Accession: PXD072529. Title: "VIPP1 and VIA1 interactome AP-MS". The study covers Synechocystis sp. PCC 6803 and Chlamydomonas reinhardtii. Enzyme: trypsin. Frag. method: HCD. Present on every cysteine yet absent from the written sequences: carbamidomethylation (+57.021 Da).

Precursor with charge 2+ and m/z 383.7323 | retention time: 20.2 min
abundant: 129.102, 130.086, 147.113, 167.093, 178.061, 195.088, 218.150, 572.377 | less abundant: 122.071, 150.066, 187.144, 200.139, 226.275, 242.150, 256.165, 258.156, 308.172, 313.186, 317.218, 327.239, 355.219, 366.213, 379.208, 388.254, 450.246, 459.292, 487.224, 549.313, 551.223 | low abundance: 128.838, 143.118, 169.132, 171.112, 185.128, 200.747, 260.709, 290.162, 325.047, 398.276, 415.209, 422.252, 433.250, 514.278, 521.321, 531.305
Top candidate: GHLAAVAK
Reliability: confident
Matched intensity: 75% | Bonds covered: 7 of 7 | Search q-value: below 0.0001
Annotation: 195.09 -> b_2+, 167.09 -> a_2+, 218.15 -> y_2+, 129.10 -> y_1-H2O+, 572.38 -> y_6+, 147.11 -> y_1+, 130.09 -> y_1-NH3+, 450.25 -> b_5+, 549.31 -> b_6+, 308.17 -> b_3+, 459.29 -> y_5+, 256.17 -> int. LAA, 355.22 -> y_7++, 379.21 -> b_4+, 242.15 -> int. AAV, 317.22 -> y_3+, 388.25 -> y_4+, 200.14 -> y_2-H2O+, 313.19 -> int. AAVA, 171.11 -> int. AV, 185.13 -> int. LA, 143.12 -> int. AV-CO, 290.16 -> b_3-H2O+, 521.32 -> a_6+, 422.25 -> a_5+, 531.31 -> b_6-H2O+